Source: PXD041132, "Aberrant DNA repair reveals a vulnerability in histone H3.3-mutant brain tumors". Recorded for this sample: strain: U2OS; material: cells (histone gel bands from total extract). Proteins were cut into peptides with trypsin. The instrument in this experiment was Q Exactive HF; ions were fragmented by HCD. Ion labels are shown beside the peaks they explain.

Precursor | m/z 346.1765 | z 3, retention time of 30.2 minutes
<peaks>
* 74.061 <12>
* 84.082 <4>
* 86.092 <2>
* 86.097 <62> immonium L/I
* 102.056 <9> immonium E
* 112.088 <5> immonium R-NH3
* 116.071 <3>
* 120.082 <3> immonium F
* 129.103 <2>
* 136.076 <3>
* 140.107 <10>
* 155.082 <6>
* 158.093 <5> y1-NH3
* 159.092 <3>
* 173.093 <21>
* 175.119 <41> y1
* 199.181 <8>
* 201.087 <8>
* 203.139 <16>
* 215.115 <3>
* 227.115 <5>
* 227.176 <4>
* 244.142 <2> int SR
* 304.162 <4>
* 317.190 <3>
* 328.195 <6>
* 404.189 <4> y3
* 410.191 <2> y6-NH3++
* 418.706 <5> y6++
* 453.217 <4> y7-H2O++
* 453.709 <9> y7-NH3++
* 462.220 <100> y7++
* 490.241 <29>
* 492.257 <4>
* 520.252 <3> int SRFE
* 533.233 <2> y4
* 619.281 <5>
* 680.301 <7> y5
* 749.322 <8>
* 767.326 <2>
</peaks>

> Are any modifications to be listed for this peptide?
Negative.

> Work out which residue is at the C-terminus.
R, arginine.

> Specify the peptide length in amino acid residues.
Length: 8 residues.

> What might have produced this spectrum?
LSRFENDR
Est. probability: 99%